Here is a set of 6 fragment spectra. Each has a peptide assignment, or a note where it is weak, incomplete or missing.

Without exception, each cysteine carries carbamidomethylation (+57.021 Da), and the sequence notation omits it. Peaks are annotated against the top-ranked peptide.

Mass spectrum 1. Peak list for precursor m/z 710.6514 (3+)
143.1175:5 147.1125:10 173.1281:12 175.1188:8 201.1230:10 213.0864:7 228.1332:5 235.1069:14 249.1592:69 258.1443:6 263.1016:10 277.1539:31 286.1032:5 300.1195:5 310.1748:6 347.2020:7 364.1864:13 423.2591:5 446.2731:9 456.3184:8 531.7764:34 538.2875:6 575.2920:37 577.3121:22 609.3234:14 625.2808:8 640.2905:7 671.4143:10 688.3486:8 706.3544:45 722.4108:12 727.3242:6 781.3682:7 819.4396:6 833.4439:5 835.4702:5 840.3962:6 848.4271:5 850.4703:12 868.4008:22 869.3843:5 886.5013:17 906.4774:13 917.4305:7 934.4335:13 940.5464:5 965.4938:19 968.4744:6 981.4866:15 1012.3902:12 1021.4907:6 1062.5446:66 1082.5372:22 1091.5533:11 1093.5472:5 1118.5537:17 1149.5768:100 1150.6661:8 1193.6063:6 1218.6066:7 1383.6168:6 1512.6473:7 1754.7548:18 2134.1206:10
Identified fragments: y1 = 175.1188, a2 = 235.1069, b2 = 263.1016, int(PDS) = 300.1195, y3 = 347.2020, y4 = 446.2731, y5 = 577.3121, y6-18 = 688.3486, y6 = 706.3544, y7 = 819.4396, y16-17^2 = 869.3843, y8 = 906.4774, y17^2 = 934.4335, b9 = 1012.3902, y9 = 1021.4907, y10 = 1118.5537, y13 = 1383.6168, y14 = 1512.6473, y16 = 1754.7548
Match: DFLNQEGADPDSIEMVATR plus a sodium ion in place of a proton (+21.982 Da), site not determined
Conf.: 90%
Protein: Laminin subunit beta-2 (LAMB2, P55268)

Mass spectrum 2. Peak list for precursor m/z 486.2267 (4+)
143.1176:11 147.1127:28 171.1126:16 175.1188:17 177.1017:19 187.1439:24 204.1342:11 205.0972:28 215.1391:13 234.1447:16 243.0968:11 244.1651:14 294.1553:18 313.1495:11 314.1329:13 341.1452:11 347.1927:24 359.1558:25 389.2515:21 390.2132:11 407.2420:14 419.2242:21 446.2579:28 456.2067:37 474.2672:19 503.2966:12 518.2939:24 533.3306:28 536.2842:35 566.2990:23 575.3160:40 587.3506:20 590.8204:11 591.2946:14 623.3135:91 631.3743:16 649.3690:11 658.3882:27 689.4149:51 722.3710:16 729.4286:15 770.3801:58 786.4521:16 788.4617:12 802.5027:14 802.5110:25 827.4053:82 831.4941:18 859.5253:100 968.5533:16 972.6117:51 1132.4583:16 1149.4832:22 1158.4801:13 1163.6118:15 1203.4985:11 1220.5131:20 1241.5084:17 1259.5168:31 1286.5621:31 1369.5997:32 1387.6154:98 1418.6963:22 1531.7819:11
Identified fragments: nothing assigned
Match: no peptide assigned

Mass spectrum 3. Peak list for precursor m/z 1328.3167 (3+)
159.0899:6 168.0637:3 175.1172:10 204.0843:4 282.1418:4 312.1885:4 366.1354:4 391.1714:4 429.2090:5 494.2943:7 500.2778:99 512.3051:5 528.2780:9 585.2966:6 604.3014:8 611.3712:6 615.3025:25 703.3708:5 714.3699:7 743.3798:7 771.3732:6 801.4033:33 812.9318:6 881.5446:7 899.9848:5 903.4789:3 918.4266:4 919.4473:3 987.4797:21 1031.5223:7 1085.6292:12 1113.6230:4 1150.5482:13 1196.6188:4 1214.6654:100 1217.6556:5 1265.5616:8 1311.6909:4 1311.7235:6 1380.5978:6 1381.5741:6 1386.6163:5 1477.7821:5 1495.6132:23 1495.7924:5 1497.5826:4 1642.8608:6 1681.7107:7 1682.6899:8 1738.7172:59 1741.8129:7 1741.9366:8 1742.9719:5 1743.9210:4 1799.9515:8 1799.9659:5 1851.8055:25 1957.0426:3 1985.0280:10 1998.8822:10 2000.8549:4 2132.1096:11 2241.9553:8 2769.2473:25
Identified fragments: W immonium = 159.0899, y1 = 175.1172, int(PPS) = 282.1418, b3 = 312.1885, int(GWF) = 391.1714, int(PPSF) = 429.2090, b5-18 = 494.2943, y4 = 500.2778, b5 = 512.3051, int(PPSFV) = 528.2780, int(PPSFVG) = 585.2966, b6 = 611.3712, y5 = 615.3025, y6 = 714.3699, y7 = 801.4033, b15-18^2 = 812.9318, b8 = 881.5446, b17^2 = 899.9848, y8 = 987.4797, b10 = 1085.6292, y9 = 1150.5482, b11 = 1214.6654, y10 = 1265.5616, b12 = 1311.7235, y11 = 1380.5978, b14-18 = 1477.7821, y12 = 1495.6132, b14 = 1495.7924, b15 = 1642.8608, y13 = 1681.7107, y14 = 1738.7172, b16 = 1741.9366, y15 = 1851.8055, a18 = 1957.0426, b18 = 1985.0280, y16 = 1998.8822, b19 = 2132.1096, y18 = 2241.9553, y23 = 2769.2473
Match: TPITVVK(me)QGFEPPSFVGWFLGWDDDYWSVDPLDR
Conf.: 85%
Competing matches: other (prob. 15%)
Chemical formula: C190H264N42O53
Calculated monoisotopic mass: 3981.9254 Da
Protein: Gelsolin (GSN, P06396)

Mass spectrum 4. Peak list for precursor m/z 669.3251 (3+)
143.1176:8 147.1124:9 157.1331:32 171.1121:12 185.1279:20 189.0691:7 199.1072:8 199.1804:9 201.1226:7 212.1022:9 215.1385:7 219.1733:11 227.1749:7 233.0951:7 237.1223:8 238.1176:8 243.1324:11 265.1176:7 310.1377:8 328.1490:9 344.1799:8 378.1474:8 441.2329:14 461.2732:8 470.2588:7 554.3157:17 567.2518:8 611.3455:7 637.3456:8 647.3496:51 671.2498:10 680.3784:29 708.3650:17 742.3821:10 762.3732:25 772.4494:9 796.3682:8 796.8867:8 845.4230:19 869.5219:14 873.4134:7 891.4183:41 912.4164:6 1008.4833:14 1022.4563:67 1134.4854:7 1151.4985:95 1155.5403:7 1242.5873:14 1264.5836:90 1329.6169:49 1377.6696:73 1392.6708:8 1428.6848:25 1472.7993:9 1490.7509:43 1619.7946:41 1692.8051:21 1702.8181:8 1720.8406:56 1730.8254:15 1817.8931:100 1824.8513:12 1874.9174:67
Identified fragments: y1 = 147.1124, int(PT-28) = 171.1121, b2 = 189.0691, int(PT) = 199.1072, int(LL-28) = 199.1804, int(EL-28) = 215.1385, int(LL) = 227.1749, int(EL) = 243.1324, int(PTE-18) = 310.1377, int(PTE) = 328.1490, int(TEL) = 344.1799, int(PTEL) = 441.2329, y4 = 461.2732, int(PTELL) = 554.3157, y9-18^2 = 567.2518, y5 = 647.3496, b7 = 742.3821, y6 = 762.3732, y7-18 = 873.4134, y7 = 891.4183, y8 = 1022.4563, y9 = 1151.4985, y10 = 1264.5836, y11 = 1377.6696, y12 = 1490.7509, y13 = 1619.7946, y14-18 = 1702.8181, y14 = 1720.8406, y15 = 1817.8931, y16 = 1874.9174
Match: MGPTELLIEMEDWK(me)GDK
Conf.: 70%
Competing matches: MGPTELLIEMEDWKGD(me)K (prob. 10%); other (prob. 20%)
The site of the modification is ambiguous.
Protein: Fibrinogen beta chain (FGB, P02675)

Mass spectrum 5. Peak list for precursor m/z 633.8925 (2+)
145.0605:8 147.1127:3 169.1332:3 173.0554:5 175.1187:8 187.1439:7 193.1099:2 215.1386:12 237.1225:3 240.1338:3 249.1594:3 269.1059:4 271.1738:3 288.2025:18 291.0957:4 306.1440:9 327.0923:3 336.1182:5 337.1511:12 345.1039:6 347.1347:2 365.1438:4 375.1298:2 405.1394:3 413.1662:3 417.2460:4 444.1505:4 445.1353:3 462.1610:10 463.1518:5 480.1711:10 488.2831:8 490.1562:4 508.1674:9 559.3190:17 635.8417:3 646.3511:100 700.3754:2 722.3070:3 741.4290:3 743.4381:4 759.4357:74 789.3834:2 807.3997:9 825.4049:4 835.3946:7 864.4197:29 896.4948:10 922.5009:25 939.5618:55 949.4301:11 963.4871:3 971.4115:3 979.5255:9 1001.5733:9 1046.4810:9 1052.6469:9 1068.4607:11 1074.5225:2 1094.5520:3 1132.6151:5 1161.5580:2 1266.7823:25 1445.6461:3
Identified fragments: y1 = 175.1187, a2 = 187.1439, b2 = 215.1386, y2-17 = 271.1738, y2 = 288.2025, y3 = 417.2460, y6 = 743.4381, y8 = 939.5618, y9 = 1052.6469, precursor = 1266.7823
Match: TLLPVSK(me)PEIR
Conf.: 85%
Competing matches: other (prob. 15%)
Chemical formula: C58H103N15O16
Calculated monoisotopic mass: 1265.7707 Da
Protein: Complement C5 (C5, P01031)

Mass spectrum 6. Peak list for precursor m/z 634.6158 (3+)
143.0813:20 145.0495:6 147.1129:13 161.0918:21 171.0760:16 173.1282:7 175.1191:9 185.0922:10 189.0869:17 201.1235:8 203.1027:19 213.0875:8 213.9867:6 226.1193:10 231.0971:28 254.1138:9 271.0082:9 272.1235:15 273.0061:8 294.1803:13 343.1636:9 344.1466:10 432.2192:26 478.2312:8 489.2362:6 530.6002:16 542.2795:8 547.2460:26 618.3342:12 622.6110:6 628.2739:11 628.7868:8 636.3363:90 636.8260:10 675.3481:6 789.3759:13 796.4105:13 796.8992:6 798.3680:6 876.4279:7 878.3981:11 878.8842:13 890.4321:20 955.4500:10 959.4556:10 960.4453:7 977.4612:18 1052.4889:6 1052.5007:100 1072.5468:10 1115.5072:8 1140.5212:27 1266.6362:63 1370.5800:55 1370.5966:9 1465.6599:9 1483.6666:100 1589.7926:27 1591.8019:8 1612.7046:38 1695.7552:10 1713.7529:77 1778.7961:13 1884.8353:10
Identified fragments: y1 = 147.1129, a2 = 161.0918, b2-18 = 171.0760, int(TT-18) = 185.0922, b2 = 189.0869, int(TT) = 203.1027, int(TE-18) = 213.0875, int(TE) = 231.0971, b3-18 = 272.1235, int(LDD) = 344.1466, y4 = 432.2192, y9^2 = 489.2362, y5 = 547.2460, y11^2 = 628.2739, y6 = 675.3481, y7 = 789.3759, y8 = 890.4321, y9-18 = 959.4556, y9-17 = 960.4453, y9 = 977.4612, y10 = 1140.5212, y12 = 1370.5800, y13-18 = 1465.6599, y13 = 1483.6666, y14 = 1612.7046, y15-18 = 1695.7552, y15 = 1713.7529
Match: STTELDDYSTNKN(deam)GNNK
Conf.: 98%
Chemical formula: C76H120N22O35
Calculated monoisotopic mass: 1900.8286 Da
Protein: LIM domain only protein 7 (LMO7, Q8WWI1)

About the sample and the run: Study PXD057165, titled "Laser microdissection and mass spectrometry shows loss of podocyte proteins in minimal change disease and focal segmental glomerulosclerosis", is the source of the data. Sample: Homo sapiens. Recorded for this sample: material: kidney glomeruli (laser-microdissected, FFPE biopsy); clinical group: membranous nephropathy. The protein sample was treated with trypsin for digestion. MS instrument: Q Exactive.